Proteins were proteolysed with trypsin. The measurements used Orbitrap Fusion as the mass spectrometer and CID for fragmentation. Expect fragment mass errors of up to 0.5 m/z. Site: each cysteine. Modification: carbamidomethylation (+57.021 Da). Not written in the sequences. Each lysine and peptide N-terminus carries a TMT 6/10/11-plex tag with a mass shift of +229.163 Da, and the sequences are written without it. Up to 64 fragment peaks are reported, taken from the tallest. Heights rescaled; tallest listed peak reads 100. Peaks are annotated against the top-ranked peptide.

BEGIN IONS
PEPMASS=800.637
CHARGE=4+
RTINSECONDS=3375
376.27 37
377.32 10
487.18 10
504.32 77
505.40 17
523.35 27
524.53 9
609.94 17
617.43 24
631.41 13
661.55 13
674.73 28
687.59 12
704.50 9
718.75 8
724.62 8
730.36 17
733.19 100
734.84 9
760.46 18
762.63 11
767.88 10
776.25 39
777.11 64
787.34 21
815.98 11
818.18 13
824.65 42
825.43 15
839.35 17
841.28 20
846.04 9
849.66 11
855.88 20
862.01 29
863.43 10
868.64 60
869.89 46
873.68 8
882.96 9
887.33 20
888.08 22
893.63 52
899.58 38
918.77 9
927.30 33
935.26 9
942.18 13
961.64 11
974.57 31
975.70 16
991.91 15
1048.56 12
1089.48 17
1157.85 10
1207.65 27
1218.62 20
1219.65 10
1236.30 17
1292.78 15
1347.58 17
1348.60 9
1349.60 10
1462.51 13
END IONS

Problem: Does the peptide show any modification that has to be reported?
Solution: None to report.

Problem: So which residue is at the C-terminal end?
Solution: Lysine, i.e. K.

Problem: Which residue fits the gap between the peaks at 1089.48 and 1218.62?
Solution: Peak-to-peak difference 129.14; matches glutamate (E), residue mass 129.04.

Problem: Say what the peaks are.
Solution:
| m/z | ion |
|---|---|
| 376.27 | y1 +K |
| 504.32 | y2 +Q |
| 617.43 | y3 +I |
| 787.34 | y5 +GL |
| 704.50 | y10^2 |
| 733.19 | y11^2 +G |
| 776.25 | y12^2 +S |
| 841.28 | y13^2 +E |
| 927.30 | y15^2 +DG |
| 991.91 | y16^2 +E |
| 974.57 | b6 |
| 1089.48 | b7 +D |
| 1218.62 | b8 +E |
| 1347.58 | b9 +E |
| 1462.51 | b10 +D |
| 824.65 | b12^2 +GE |
| 1157.85 | b18^2 |
| 815.98 | b12-18^2 |
| 888.08 | b14-18^2 |
| 730.36 | b4 or y4 |
| 868.64 | b13^2 or y6-18 |
| 377.32 | y1+i |
| 505.40 | y2+i |
| 975.70 | b6+i |
| 1219.65 | b8+i |

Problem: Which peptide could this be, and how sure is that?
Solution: LEEEDEDEEDGESGCTFLVGLIQK - 0.99

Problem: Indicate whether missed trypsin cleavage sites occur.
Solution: None present.

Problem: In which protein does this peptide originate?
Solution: Calpain-2 catalytic subunit (CAPN2, P17655), residues 391 to 414.